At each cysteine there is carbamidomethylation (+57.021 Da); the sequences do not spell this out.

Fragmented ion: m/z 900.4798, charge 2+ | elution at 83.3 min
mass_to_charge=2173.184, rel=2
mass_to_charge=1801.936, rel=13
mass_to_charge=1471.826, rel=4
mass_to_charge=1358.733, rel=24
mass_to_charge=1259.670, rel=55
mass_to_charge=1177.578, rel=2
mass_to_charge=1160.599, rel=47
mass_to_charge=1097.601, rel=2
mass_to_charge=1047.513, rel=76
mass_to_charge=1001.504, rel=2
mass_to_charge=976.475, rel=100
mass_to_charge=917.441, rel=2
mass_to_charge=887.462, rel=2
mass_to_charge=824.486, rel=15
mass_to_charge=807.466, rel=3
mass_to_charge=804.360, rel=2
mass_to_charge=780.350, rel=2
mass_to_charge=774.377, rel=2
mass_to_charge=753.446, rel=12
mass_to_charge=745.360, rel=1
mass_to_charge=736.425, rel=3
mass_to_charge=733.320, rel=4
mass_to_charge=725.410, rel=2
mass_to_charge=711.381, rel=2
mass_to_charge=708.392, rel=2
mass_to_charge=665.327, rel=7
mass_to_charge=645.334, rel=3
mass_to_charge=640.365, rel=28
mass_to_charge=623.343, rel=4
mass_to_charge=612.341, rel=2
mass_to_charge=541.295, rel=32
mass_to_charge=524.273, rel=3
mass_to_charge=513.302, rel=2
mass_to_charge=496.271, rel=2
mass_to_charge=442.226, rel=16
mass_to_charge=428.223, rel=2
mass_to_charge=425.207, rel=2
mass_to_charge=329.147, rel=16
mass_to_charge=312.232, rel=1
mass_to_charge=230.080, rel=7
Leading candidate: DNVLVVIAPVDGSYNPK
Estimated probability: 0.99
Modifications: none
Intensity explained: 90%
Bonds covered: 9 of 16
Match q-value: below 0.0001
Neutral mass: 1798.945 Da
Peak annotations:
976.475 y9
1047.513 y10
1259.670 y12
1160.599 y11
541.295 b5
640.365 b6
1358.733 y13
329.147 b3
442.226 b4
824.486 b8
753.446 b7
230.080 b2
665.327 y6
623.343 b6-NH3
1471.826 y14
807.466 b8-NH3
736.425 y14^2+
524.273 b5-NH3
513.302 a5
425.207 b4-NH3
780.350 y7

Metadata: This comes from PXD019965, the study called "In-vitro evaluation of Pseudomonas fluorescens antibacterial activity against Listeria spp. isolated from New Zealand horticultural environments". The sample material stems from Pseudomonas fluorescens. Recorded for this sample: material: cells; medium: BHI broth; time: 24 h growth; extract: whole-cell lysate, tryptic digest. Protease used: trypsin. Instrument used: TripleTOF 6600.